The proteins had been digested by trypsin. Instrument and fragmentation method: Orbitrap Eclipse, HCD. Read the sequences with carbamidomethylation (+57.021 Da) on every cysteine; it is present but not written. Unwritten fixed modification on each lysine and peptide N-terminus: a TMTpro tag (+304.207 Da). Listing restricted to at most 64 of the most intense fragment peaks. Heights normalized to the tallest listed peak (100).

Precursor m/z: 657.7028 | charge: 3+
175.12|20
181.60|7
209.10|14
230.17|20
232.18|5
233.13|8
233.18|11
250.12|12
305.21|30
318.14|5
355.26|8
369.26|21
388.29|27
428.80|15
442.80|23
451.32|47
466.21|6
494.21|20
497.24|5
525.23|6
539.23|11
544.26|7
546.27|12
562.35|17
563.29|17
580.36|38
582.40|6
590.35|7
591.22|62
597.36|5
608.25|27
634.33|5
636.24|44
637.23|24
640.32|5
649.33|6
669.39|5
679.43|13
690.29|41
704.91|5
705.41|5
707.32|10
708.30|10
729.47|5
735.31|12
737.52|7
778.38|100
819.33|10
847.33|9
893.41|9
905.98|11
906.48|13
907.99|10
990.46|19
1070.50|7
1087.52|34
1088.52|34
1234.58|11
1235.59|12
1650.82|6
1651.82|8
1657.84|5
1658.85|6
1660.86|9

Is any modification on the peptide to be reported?
No.

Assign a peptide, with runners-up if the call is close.
KFPPDGSAPYGAR, 0.99

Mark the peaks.
y1 at 175.12; y5 at 563.29; y6 at 634.33; y8 at 778.38; y9 at 893.41; y10 at 990.46; y11 at 1087.52; y11 2+ at 544.26; y12 at 1234.58; b1 at 737.52; b1 2+ at 369.26; b2 2+ at 442.80; b5 2+ at 597.36; b7 2+ at 669.39; b8 2+ at 704.91; y5-NH3 at 546.27; y11-NH3 at 1070.50; PYG internal at 318.14; PPDGSA internal at 525.23; cleaved tag at 305.21; b8 2+ isotope at 705.41; y11 isotope at 1088.52; y12 isotope at 1235.59

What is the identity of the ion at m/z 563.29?
The ion observed at m/z 563.29 is y5. It represents the last 5 residues (PYGAR), charge 1+.